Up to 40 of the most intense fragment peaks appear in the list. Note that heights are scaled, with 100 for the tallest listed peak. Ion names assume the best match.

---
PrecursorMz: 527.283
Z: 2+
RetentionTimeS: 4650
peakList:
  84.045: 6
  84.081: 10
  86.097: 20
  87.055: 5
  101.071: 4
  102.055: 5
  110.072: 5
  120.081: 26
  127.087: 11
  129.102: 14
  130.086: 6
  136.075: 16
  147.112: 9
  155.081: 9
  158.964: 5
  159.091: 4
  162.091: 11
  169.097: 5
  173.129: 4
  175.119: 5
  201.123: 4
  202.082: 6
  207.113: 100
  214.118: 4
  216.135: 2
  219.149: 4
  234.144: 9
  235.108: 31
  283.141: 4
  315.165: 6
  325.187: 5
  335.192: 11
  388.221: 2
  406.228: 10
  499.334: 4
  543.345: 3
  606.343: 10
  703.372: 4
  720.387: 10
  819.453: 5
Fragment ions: y1 +K at 147.112, y2 +S at 234.144, y3 +T at 335.192, y4 +A at 406.228, y6 +SI at 606.343, y7 +N at 720.387, y8 +V at 819.453, b2 +SF at 235.108, y1-H2O at 129.102, y1-NH3 at 130.086, y2-H2O at 216.135, y4-H2O at 388.221, a2 at 207.113, int(SI-CO) at 173.129, int(SI) at 201.123, int(NS) at 202.082, int(VN) at 214.118, int(NSI) at 315.165, imm(K-NH3) at 84.081, imm(L/I) at 86.097, imm(N) at 87.055, imm(F) at 120.081
Best candidate: SFVNSIATSK, probability 0.99
Modified residues: none
Share of listed intensity explained: 74%
Bonds covered: 7 of 9
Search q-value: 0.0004
Protein: DNA topoisomerase 2-alpha (TOP2A, P11388)
Location: 312-321
Termini: one end was not made by the enzyme
Order not fixed by the main ion series: S1-F2, S5-I6

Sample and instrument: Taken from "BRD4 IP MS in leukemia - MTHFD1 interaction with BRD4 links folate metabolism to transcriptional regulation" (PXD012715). Organism of origin: Homo sapiens. Recorded for this sample: material: nuclear extract of leukemia cells; treatment: anti-BRD4 pull-down; extract: BRD4 immunopurification, on-bead digest. The proteins underwent trypsin digestion. The fragmentation method was HCD, and the measurements were made on Q Exactive.